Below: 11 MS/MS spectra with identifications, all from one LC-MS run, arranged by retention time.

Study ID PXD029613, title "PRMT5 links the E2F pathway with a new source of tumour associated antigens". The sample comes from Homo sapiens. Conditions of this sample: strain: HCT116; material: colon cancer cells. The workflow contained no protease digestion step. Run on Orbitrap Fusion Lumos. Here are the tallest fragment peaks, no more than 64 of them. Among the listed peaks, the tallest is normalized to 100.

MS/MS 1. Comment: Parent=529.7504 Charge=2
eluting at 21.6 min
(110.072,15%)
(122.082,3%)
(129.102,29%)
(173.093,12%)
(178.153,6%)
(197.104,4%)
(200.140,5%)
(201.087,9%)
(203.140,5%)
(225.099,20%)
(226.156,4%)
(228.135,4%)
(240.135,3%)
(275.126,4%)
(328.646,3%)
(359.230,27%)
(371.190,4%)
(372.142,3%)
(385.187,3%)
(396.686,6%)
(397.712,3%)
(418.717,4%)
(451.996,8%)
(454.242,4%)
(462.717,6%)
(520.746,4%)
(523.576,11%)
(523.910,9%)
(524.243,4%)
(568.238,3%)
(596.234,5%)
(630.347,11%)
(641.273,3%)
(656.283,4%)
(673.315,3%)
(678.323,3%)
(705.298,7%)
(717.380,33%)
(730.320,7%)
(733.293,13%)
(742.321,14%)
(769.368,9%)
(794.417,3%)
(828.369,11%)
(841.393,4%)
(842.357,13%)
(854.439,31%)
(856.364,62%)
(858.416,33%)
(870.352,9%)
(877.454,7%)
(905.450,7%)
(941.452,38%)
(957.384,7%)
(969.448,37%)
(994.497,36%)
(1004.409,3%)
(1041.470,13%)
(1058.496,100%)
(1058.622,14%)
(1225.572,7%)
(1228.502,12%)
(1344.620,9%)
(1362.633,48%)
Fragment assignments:
203.140 y2 +LA
454.242 y4 +HN
730.320 y6 +EM[+15.9949]
858.416 y7 +K
201.087 b2 +AE
742.321 b6
856.364 b7 +N
969.448 b8 +L
794.417 y7-CH4SO
841.393 y7-NH3
678.323 b6-CH4SO
905.450 b8-CH4SO
173.093 a2
828.369 a7
941.452 a8
520.746 prec-H2O 2+
1058.496 prec
110.072 Imm-H
Plausible peptides:
1. AEKEM[+15.9949]HNLA 99%
Explained intensity: 44% | Bonds covered: 6 of 8 | Protein match: Serine/threonine-protein kinase RIO3 (RIOK3, O14730)

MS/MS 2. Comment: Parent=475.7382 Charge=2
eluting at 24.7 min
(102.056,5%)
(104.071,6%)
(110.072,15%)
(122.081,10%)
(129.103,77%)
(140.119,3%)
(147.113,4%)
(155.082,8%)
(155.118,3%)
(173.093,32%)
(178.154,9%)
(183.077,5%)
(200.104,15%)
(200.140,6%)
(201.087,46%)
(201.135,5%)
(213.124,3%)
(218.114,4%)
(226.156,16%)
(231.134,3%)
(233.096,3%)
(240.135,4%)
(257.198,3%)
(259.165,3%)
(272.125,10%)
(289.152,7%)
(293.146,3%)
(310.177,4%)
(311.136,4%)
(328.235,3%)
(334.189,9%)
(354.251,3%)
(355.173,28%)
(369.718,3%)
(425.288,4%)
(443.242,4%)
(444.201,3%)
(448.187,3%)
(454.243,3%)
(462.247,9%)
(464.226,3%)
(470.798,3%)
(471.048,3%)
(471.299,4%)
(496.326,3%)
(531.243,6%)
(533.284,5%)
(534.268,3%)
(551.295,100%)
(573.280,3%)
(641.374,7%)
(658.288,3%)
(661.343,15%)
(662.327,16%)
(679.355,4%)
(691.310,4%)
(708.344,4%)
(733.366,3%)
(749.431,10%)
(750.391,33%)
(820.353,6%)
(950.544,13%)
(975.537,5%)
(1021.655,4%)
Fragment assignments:
218.114 y2 +QA
355.173 y3 +H
454.243 y4 +V
551.295 y5 +P
679.355 y6 +Q
750.391 y7 +A
201.087 b2 +AE
272.125 b3 +A
733.366 b7
200.104 y2-H2O
534.268 y5-NH3
662.327 y6-NH3
183.077 b2-H2O
173.093 a2
334.189 internal-PVH
462.247 internal-QPVH
102.056 Imm-E
110.072 Imm-H
Plausible peptides:
1. AEAQPVHQA 99%
Explained intensity: 53% | Bonds covered: 6 of 8 | Protein match: Zinc finger protein 148 (ZNF148, Q9UQR1)

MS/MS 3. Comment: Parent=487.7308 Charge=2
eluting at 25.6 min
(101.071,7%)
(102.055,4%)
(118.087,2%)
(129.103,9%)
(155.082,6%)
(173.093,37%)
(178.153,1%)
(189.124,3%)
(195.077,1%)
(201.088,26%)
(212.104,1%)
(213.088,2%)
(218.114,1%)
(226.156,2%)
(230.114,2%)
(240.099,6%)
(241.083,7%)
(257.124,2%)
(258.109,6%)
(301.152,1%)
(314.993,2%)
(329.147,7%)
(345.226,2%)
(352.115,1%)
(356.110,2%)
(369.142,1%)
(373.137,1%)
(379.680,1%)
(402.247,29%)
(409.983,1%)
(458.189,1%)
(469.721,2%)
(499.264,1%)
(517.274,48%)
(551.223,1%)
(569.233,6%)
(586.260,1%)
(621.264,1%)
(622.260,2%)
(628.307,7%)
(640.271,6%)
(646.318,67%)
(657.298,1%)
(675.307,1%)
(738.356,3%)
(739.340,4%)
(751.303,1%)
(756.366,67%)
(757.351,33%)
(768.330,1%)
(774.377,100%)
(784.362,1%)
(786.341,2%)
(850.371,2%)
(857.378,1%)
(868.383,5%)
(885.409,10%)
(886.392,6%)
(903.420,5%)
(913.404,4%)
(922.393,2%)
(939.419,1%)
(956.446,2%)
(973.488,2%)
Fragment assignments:
173.093 y2 +PG
517.274 y5 +TRS
646.318 y6 +E
774.377 y8 +GA
201.088 b2 +EA
258.109 b3 +G
329.147 b4 +A
458.189 b5 +E
155.082 y2-H2O
499.264 y5-H2O
628.307 y6-H2O
756.366 y8-H2O
757.351 y8-NH3
240.099 b3-H2O
784.362 b8-H2O
102.055 a1
230.114 a3
301.152 a4
Plausible peptides:
1. EAGAETRSPG 90%
2. EAQEDVRQ 5%
The fragments do not clearly separate these candidates.
Explained intensity: 73% | Bonds covered: 5 of 9

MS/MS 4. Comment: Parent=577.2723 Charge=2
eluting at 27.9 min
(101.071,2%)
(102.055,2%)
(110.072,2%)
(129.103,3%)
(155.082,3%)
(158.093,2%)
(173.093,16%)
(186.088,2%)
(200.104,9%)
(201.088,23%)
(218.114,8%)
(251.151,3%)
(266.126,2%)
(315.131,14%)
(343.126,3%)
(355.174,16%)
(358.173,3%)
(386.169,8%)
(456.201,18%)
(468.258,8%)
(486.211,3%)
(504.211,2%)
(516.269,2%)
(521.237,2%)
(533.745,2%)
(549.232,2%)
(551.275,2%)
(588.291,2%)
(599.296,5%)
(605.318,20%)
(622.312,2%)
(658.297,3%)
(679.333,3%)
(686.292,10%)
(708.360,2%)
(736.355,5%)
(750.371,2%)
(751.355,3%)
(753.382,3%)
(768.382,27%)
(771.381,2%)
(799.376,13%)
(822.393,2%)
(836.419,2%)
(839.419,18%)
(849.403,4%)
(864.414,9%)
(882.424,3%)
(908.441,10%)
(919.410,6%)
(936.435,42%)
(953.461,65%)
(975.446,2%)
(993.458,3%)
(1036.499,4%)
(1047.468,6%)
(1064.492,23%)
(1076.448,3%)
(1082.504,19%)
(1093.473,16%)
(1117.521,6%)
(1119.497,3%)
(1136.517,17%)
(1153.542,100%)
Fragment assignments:
218.114 y2 +QA
355.174 y3 +H
468.258 y4 +I
605.318 y5 +H
768.382 y6 +Y
839.419 y7 +A
953.461 y8 +N
1082.504 y9 +E
201.088 b2 +AE
315.131 b3 +N
386.169 b4 +A
549.232 b5 +Y
686.292 b6 +H
799.376 b7 +I
936.435 b8 +H
1064.492 b9 +Q
200.104 y2-H2O
588.291 y5-NH3
751.355 y6-NH3
822.393 y7-NH3
919.410 b8-NH3
1047.468 b9-NH3
173.093 a2
358.173 a4
521.237 a5
658.297 a6
771.381 a7
908.441 a8
1036.499 a9
1153.542 prec
158.093 internal-NA-CO
186.088 internal-NA
251.151 internal-HI
266.126 internal-HQ
486.211 internal-NAYH
516.269 internal-HIHQ
551.275 internal-YHIH
101.071 Imm-Q
102.055 Imm-E
110.072 Imm-H
Plausible peptides:
1. AENAYHIHQA 99%
Explained intensity: 81% | Bonds covered: 9 of 9 | Protein match: Chromatin-remodeling ATPase INO80 (INO80, Q9ULG1)

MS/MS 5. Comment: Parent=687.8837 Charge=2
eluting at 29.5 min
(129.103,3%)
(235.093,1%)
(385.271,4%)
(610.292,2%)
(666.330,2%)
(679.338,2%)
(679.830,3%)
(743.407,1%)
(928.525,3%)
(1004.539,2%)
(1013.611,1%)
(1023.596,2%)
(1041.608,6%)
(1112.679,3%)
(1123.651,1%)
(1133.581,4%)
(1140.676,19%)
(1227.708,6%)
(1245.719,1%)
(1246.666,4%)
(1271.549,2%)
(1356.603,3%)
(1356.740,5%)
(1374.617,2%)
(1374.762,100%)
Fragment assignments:
235.093 y2 +SE
1004.539 y9
1133.581 y10 +E
1246.666 y11 +I
743.407 b6
928.525 b8 +GK
1041.608 b9 +L
1140.676 b10 +V
1227.708 b11 +S
1023.596 b9-H2O
1123.651 b10-NH3
1013.611 a9
1112.679 a10
1374.762 prec
Plausible peptides:
1. KIETRDGKLVSE 99%
Explained intensity: 84% | Bonds covered: 8 of 11 | Protein match: Keratin, type II cytoskeletal 8 (KRT8, P05787)

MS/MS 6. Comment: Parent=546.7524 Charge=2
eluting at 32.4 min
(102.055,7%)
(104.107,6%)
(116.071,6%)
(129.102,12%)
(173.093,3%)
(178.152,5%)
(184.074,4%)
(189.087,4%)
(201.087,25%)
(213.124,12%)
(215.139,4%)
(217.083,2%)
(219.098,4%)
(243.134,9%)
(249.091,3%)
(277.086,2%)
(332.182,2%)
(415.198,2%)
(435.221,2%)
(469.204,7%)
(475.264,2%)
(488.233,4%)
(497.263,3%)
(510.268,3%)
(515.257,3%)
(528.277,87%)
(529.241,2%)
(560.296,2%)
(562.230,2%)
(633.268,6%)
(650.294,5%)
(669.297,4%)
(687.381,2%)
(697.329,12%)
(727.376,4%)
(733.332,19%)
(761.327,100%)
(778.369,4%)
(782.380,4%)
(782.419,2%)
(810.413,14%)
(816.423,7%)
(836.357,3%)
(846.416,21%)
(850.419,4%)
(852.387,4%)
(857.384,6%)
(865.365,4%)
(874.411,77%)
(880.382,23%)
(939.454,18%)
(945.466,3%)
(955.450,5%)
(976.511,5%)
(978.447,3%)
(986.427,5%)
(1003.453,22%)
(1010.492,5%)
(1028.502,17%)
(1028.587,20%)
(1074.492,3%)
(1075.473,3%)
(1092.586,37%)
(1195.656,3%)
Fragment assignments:
219.098 y2 +EA
332.182 y3 +L
687.381 y6 +RAQ
816.423 y7 +E
945.466 y8 +E
277.086 b2 +M[+15.9949]E
562.230 b4 +ER
633.268 b5 +A
761.327 b6 +Q
874.411 b7 +L
1003.453 b8 +E
201.087 y2-H2O
697.329 b6-CH4SO
810.413 b7-CH4SO
857.384 b7-NH3
939.454 b8-CH4SO
986.427 b8-NH3
249.091 a2
733.332 a6
846.416 a7
102.055 Imm-E
Plausible peptides:
1. M[+15.9949]EERAQLEA 99%
Explained intensity: 51% | Bonds covered: 8 of 8 | Protein match: Golgin subfamily A member 2 (GOLGA2, Q08379)

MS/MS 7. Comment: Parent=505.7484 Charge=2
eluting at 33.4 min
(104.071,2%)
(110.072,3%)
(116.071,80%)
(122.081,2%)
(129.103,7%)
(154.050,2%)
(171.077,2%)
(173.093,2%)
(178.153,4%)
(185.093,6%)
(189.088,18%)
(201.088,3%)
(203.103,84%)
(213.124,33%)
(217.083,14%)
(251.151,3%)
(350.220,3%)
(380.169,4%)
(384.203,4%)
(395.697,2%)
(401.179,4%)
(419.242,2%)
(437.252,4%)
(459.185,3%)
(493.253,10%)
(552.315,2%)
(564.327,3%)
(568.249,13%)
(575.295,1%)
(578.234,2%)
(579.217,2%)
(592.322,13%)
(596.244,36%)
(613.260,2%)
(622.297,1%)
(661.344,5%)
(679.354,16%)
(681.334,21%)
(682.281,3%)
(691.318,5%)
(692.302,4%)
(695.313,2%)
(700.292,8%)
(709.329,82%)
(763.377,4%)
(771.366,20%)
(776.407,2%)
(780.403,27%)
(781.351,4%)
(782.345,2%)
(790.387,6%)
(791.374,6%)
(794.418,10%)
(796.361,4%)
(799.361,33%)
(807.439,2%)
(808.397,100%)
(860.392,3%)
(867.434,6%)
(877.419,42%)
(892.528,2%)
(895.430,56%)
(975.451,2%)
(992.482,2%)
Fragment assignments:
116.071 y1 +P
203.103 y2 +S
552.315 y5 +HLV
794.418 y7 +NQ
217.083 b2 +SE
459.185 b4 +NQ
596.244 b5 +H
709.329 b6 +L
808.397 b7 +V
895.430 b8 +S
185.093 y2-H2O
776.407 y7-H2O
578.234 b5-H2O
579.217 b5-NH3
691.318 b6-H2O
692.302 b6-NH3
790.387 b7-H2O
791.374 b7-NH3
395.697 b7-H2O 2+
877.419 b8-H2O
189.088 a2
568.249 a5
681.334 a6
780.403 a7
867.434 a8
251.151 internal-HL
350.220 internal-HLV
380.169 internal-NQH
437.252 internal-HLVS
493.253 internal-NQHL
110.072 Imm-H
Plausible peptides:
1. SENQHLVSP 99%
Explained intensity: 77% | Bonds covered: 6 of 8

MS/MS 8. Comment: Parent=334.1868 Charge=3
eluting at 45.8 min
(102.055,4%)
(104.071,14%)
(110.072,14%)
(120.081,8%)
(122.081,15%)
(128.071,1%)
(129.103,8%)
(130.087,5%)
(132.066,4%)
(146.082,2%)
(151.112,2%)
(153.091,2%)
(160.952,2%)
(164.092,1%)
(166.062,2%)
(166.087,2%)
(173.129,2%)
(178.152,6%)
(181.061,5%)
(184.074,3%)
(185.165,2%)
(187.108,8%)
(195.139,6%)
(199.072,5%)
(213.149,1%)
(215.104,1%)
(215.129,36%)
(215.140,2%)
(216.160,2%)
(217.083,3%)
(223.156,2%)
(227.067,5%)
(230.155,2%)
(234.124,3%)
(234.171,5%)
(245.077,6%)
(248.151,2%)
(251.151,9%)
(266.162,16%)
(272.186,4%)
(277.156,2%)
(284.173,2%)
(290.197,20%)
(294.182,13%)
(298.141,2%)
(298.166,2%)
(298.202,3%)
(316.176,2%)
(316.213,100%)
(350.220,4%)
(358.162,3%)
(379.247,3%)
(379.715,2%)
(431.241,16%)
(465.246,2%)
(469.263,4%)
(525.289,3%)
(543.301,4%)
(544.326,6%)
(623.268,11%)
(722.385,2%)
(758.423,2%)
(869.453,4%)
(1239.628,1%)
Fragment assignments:
166.087 y1 +F
294.182 y2 +K
431.241 y3 +H
544.326 y4 +I
758.423 y6 +DV
379.715 y6 2+
358.162 b3 +IED
277.156 y2-NH3
869.453 y7-H2O
215.140 a2
102.055 Imm-E
110.072 Imm-H
120.081 Imm-F
Plausible peptides:
1. IEDVIHKF 99%
Explained intensity: 18% | Bonds covered: 6 of 7 | Protein match: Disks large-associated protein 5 (DLGAP5, Q15398)

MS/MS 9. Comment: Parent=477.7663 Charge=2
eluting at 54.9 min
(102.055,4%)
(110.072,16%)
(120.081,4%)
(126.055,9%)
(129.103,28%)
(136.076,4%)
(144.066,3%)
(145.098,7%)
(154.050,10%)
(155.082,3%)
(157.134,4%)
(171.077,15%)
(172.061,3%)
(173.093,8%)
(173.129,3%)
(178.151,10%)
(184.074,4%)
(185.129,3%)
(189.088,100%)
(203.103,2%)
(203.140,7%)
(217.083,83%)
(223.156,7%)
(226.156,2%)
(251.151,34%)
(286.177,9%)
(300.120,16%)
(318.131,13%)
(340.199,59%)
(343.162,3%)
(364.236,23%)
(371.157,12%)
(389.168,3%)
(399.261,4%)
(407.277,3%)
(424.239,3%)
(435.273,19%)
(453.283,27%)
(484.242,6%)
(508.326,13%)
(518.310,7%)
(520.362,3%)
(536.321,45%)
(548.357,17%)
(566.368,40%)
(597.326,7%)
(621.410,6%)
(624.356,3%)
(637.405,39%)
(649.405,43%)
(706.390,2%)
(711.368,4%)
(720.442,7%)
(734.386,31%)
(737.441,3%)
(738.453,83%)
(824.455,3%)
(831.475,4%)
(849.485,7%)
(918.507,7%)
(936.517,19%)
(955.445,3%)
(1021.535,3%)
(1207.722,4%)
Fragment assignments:
203.140 y2 +IA
340.199 y3 +H
453.283 y4 +I
566.368 y5 +L
637.405 y6 +A
738.453 y7 +T
217.083 b2 +SE
318.131 b3 +T
389.168 b4 +A
185.129 y2-H2O
435.273 y4-H2O
720.442 y7-H2O
849.485 y8-H2O
300.120 b3-H2O
371.157 b4-H2O
484.242 b5-H2O
597.326 b6-H2O
734.386 b7-H2O
424.239 b8-H2O 2+
189.088 a2
145.098 internal-TA-CO
155.082 internal-TA-H2O
173.093 internal-TA
223.156 internal-IH-CO
251.151 internal-IH
286.177 internal-TAL
364.236 internal-LIH
399.261 internal-TALI
102.055 Imm-E
110.072 Imm-H
Plausible peptides:
1. SETALIHIA 99%
Explained intensity: 70% | Bonds covered: 6 of 8 | Protein match: Protein broad-minded (TBC1D32, Q96NH3)

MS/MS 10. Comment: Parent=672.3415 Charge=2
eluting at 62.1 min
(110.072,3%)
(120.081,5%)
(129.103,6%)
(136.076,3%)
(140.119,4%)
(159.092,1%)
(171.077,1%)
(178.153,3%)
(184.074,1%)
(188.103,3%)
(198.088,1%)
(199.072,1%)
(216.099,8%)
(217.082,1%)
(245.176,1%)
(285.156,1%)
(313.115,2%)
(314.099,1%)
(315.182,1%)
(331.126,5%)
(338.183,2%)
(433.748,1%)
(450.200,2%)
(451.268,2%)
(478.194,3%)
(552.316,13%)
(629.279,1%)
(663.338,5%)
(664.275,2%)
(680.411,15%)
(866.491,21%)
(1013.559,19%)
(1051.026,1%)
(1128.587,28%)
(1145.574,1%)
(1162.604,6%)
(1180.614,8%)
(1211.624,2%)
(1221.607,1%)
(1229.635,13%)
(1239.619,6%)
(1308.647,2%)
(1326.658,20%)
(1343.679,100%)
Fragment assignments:
338.183 y2 +RY
451.268 y3 +L
552.316 y4 +T
680.411 y5 +K
866.491 y6 +W
433.748 y6 2+
1013.559 y7 +F
1128.587 y8 +D
1229.635 y9 +T
216.099 b2 +NT
331.126 b3 +D
478.194 b4 +F
664.275 b5 +W
1162.604 b9
1211.624 y9-H2O
198.088 b2-H2O
199.072 b2-NH3
313.115 b3-H2O
314.099 b3-NH3
1145.574 b9-NH3
188.103 a2
450.200 a4
663.338 prec-H2O 2+
1343.679 prec
217.082 internal-TD
315.182 internal-WK
120.081 Imm-F
136.076 Imm-Y
159.092 Imm-W
Plausible peptides:
1. NTDFWKTLRY 99%
Explained intensity: 81% | Bonds covered: 9 of 9 | Protein match: Protein mono-ADP-ribosyltransferase PARP4 (PARP4, Q9UKK3)

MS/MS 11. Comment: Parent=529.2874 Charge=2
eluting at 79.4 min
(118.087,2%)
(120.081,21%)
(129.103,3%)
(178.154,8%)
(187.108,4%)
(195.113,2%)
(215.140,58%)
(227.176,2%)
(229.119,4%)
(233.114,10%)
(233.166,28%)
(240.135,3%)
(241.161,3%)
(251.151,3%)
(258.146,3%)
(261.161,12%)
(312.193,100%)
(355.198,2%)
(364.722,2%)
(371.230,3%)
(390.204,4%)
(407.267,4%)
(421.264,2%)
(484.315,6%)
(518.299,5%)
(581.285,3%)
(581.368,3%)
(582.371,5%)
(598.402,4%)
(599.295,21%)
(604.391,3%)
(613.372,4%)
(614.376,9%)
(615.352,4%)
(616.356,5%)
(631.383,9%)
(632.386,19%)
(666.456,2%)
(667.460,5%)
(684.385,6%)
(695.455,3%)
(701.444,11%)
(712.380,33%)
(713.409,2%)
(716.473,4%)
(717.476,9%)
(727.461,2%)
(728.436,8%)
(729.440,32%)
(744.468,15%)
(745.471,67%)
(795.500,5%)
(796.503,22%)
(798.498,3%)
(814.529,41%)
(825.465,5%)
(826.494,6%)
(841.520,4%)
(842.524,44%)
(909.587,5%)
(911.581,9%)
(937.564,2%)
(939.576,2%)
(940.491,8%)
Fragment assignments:
118.087 y1 +V
233.114 y2 +D
251.151 b2 +HL
599.295 b5 +FSN
712.380 b6 +I
825.465 b7 +L
940.491 b8 +D
581.285 b5-H2O
684.385 a6
120.081 Imm-F
Plausible peptides:
1. HLFSNILDV 90%
Explained intensity: 15% | Bonds covered: 5 of 8 | Protein match: Rho guanine nucleotide exchange factor 16 (ARHGEF16, Q5VV41)
Another precursor seems to contribute: FLEKLLPPV [z=2] - y2 215.140, b2 261.161, y3 312.193, b3 390.204, b4 518.299, b5 631.383, y6 666.456, b6 744.468, y7 795.500, b7 841.520